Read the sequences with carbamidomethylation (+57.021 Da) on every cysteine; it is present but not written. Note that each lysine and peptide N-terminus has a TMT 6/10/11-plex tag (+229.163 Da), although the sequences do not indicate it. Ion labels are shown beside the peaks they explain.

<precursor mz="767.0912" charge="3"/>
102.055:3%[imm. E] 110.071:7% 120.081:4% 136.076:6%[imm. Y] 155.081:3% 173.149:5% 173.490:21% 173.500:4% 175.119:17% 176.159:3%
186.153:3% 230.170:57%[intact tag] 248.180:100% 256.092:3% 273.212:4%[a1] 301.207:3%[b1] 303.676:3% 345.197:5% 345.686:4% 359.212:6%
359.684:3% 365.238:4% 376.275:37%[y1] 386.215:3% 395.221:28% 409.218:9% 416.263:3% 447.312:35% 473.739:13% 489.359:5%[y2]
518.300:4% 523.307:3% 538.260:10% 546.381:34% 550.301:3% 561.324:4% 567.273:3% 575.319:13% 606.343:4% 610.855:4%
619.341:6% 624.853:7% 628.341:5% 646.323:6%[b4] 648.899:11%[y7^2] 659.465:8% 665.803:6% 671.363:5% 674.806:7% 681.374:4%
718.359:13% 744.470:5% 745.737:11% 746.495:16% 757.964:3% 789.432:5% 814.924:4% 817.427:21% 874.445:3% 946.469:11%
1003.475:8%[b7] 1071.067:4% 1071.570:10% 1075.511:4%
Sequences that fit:
* ATEDELDKYSEALK: 90%
Modified residues: only the fixed ones | Elemental formula: C93[13C]12H170N19[15N]3O34 | Calculated mass: 2298.2563 Da | Precursor error: -2.0 ppm | Matched intensity: 21% | Bonds covered: 5 of 13

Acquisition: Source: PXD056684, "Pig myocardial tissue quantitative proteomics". Sample source (organism): Sus scrofa domesticus. Myocardial proteins were digested with trypsin on 30K filters and labelled with TMT10plex. Peptides were separated on a 50 cm C18 nano-column with a 300 min gradient and analysed on an Orbitrap Fusion by DDA with HCD fragmentation. The peptides result from digestion with trypsin. Fragmentation was carried out by HCD, with Orbitrap Fusion as the instrument.